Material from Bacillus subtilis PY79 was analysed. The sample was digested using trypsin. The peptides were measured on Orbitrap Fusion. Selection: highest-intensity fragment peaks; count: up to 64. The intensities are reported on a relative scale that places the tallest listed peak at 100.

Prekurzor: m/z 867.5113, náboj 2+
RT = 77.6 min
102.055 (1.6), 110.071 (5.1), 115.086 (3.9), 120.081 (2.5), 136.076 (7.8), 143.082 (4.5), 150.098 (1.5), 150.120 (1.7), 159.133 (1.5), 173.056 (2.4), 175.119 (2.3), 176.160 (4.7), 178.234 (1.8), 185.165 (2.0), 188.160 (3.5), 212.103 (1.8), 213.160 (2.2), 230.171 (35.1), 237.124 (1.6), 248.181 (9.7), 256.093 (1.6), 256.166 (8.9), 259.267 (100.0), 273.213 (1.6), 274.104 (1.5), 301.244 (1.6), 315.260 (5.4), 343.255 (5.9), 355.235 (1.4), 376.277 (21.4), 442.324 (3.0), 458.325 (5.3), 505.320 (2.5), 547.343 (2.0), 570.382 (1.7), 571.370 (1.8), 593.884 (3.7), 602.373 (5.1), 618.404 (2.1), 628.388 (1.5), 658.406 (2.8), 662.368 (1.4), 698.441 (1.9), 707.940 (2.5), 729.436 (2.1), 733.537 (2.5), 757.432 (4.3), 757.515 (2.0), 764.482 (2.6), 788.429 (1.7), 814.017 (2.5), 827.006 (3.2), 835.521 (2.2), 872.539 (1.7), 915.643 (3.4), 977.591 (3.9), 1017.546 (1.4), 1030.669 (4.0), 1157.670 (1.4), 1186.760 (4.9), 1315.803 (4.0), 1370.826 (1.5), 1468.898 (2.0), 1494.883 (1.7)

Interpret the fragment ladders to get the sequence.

The precursor at m/z 867.5113, charge 2+, has a neutral mass of 1733.008 Da.

The y ladder begins at 19.018 (water plus a proton) and is read from the C-terminus:
y1 376.277: +357.259 = K(+229.16)
y2 505.320: +129.043 = E
y3 618.404: +113.084 = L/I
y 977.591: +359.187 = a stretch of undetermined residues
Gap from the last y ion to MH+: 756.42 = a stretch of undetermined residues

b-ion ladder, read starting at the N-terminus, from a single proton (1.007):
b1 343.255: +342.248 = L/I with the terminal +229.16
b2 442.324: +99.069 = V
b3 571.370: +129.046 = E
b4 628.388: +57.018 = G
b5 757.432: +129.044 = E
b7 1017.546: +260.114 = a mass that would fit L/I + M(+15.99), or P + Y

From b 1017.546, y 618.404 and the neutral mass: 99.07 = V

These singly charged ions give only part of the sequence: [+229.1629]-LVEGE[260.114 Da]VLEK[+229.1629]. L stands for leucine or isoleucine, which have the same mass.

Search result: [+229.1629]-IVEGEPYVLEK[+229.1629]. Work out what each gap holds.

260.114 = PY (calculated 260.116)
Peptide mass: 1733.002 Da (calculated).

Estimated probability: 99%
Fragment annotation:
- 230.171: tag ion
- 376.277: y1
- 136.076: Y immonium
- 343.255: b1
- 315.260: a1
- 757.432: b5
- 977.591: y6
- 442.324: b2
- 505.320: y2
- 618.404: y3
- 729.436: a5
- 571.370: b3
- 102.055: E immonium
- 628.388: b4
- 1017.546: b7